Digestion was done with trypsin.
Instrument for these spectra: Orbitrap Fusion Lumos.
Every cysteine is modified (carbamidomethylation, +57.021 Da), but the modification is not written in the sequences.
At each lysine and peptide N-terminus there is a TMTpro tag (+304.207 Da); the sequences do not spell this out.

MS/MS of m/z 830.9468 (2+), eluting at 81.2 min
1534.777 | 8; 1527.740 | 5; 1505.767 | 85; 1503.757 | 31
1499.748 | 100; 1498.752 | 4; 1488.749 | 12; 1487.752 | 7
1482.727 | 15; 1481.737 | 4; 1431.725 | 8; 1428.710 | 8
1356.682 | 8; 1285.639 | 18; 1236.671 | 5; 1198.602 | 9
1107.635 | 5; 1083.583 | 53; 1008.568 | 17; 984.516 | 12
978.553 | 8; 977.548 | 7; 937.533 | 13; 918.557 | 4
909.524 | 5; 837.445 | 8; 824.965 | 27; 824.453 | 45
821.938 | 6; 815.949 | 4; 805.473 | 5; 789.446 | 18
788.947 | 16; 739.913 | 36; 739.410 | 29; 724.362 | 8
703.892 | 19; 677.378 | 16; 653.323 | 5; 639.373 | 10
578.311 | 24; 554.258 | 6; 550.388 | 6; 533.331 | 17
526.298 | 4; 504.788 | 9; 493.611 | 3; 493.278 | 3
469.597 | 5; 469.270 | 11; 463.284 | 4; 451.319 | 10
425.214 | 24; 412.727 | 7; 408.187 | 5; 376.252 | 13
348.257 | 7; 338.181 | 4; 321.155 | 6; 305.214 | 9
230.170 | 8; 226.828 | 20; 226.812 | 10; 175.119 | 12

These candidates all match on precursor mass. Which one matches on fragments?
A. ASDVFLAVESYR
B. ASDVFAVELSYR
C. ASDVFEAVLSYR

The peptide is ASDVFLAVESYR (A). The b and y ions that match come to 20 for A, 14 for B and 14 for C.

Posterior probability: 0.99
Labelled peaks:
175.119	y1+
338.181	y2+
425.214	y3+
554.258	y4+
653.323	y5+
724.362	y6+
837.445	y7+
984.516	y8+
1083.583	y9+
1198.602	y10+
1285.639	y11+
376.252	b1+
463.284	b2+
578.311	b3+
677.378	b4+
824.453	b5+
937.533	b6+
1008.568	b7+
1107.635	b8+
1236.671	b9+
321.155	y2-NH3+
408.187	y3-NH3+
348.257	a1+
821.938	precursor-H2O++
305.214	cleaved tag